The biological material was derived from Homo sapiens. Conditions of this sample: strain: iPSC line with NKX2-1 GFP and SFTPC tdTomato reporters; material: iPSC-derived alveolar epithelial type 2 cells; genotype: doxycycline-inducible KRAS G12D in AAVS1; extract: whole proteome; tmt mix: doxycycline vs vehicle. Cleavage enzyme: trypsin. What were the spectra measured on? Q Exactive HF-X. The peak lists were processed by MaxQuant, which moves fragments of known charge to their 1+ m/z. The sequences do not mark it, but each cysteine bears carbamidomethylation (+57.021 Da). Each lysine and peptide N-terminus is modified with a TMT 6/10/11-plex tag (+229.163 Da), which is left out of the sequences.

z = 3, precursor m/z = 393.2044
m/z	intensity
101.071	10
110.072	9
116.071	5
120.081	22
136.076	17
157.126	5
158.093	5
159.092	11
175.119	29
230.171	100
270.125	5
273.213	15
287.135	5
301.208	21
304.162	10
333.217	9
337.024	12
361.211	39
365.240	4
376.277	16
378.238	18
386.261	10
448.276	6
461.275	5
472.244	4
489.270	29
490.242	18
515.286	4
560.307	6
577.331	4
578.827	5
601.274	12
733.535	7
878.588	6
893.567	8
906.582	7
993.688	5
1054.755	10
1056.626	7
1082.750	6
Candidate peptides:
1. MQAQWER | near certain, 99%
Modifications: only the fixed ones | Formula: C48[13C]4H81N14[15N]O14S | Calculated mass: 1176.5913 Da | Explained intensity: 55%
Fragment ions:
* 101.071 = Imm-Q
* 158.093 = y(1)-NH3
* 159.092 = Imm-W
* 175.119 = y(1)
* 230.171 = intact tag
* 287.135 = y(2)-NH3
* 304.162 = y(2)
* 333.217 = a(1)
* 361.211 = b(1)
* 461.275 = a(2)
* 472.244 = b(2)-NH3
* 489.270 = b(2)
* 490.242 = y(3)
* 560.307 = b(3)
* 601.274 = y(4)-NH3